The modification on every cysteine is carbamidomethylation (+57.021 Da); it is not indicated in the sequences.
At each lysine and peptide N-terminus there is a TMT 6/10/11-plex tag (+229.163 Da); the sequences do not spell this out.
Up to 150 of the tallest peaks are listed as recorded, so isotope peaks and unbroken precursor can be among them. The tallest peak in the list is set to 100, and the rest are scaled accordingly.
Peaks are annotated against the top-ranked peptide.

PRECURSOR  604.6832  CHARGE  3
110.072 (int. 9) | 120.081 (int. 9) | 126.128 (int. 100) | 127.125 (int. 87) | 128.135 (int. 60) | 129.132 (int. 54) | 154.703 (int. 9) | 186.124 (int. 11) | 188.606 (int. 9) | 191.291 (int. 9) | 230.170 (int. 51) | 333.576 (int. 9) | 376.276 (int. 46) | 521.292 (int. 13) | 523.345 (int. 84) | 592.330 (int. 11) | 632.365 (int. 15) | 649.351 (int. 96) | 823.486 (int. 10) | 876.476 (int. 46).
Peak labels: imm(F) at 120.081, reporter ion at 126.128, reporter ion at 127.125, reporter ion at 128.135, reporter ion at 129.132, tag ion at 230.170, y1 at 376.276, b3 at 521.292, y2 at 523.345, b4 at 592.330, b5 at 649.351, y5 at 823.486, b8 at 876.476
Top hit: GAYAGIGGISNVFK, 0.99
Calculated mass: 1811.0347 Da; Precursor error: -3.8 ppm; Share of listed intensity explained: 90%; Cleavages seen: 7 of 13; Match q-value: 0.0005; Precursor neutral mass: 1811.028 Da; Specificity: one end was not made by the enzyme; Stretches of unproven order: G1-Y3, I6-G8, S10-V12

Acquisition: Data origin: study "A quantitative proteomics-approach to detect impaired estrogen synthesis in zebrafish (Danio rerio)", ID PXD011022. The sample under study is from Danio rerio. Sample conditions: material: liver; time: 21 days exposure. Protein digestion was performed with trypsin. MS used: Q Exactive.